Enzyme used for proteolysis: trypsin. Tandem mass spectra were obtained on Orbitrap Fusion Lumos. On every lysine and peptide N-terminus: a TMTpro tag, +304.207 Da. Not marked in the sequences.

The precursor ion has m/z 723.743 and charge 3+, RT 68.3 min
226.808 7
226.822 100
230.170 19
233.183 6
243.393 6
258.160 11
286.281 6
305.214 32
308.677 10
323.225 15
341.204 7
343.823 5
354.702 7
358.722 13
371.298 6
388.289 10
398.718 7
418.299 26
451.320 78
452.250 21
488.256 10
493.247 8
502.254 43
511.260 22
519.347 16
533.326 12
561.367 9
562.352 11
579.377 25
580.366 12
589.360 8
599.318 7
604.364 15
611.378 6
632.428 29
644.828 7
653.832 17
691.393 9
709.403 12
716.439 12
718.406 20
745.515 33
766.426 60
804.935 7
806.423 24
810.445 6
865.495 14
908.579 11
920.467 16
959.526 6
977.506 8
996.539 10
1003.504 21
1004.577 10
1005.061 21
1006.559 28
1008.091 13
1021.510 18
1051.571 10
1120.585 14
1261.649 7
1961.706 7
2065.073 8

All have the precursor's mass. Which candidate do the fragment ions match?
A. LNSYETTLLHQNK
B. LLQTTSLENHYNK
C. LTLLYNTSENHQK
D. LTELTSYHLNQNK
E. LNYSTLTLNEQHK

Selected: C, LTLLYNTSENHQK. Matched ions (b and y): 2 for A, 3 for B, 11 for C, 3 for D and 5 for E.

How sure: 99%
Annotated peaks: 451.320 is y1 | 579.377 is y2 | 716.439 is y3 | 358.722 is y3^2 | 959.526 is y5 | 1261.649 is y8 | 418.299 is b1 | 519.347 is b2 | 632.428 is b3 | 745.515 is b4 | 908.579 is b5 | 561.367 is y2-H2O | 562.352 is y2-NH3 | 305.214 is tag ion